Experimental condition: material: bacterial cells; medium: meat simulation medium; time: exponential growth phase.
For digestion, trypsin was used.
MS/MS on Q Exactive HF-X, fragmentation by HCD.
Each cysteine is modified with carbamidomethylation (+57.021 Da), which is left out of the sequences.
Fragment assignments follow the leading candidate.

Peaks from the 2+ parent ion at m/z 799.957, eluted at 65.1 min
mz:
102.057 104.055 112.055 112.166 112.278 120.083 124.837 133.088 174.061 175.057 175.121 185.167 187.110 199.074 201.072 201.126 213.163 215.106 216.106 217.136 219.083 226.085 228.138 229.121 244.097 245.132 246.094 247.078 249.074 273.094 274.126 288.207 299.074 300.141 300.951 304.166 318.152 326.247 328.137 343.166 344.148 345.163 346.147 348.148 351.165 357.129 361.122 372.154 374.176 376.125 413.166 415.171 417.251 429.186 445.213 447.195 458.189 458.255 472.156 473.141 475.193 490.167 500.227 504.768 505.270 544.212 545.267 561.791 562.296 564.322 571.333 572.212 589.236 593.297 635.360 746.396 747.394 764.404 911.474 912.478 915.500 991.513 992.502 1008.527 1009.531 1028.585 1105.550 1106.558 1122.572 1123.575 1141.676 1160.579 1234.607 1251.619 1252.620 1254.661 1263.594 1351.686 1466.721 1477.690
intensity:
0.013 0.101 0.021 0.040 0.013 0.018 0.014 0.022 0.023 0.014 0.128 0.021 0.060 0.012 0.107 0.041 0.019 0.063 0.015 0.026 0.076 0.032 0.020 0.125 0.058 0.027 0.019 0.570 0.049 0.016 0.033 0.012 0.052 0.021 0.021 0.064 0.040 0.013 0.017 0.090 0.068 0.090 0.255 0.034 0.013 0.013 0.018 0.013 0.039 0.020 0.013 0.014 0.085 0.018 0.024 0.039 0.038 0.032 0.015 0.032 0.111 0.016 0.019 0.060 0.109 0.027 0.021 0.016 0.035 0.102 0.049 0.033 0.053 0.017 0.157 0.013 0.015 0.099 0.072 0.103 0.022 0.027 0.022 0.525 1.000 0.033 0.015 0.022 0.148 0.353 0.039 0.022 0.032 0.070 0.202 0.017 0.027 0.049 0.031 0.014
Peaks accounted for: 175.121: y1, 104.055: imm. M, 345.163: b3, 417.251: y3, 571.333: b5, 1141.676: y10, 1028.585: b9, 274.126: b2, 458.255: y8++, 915.500: y8, 175.057: b1, 102.057: imm. E, 288.207: y2
Candidates, best first:
- (carb)-MVAILLDTKGPEIR [weak]
Measured neutral mass: 1597.899 Da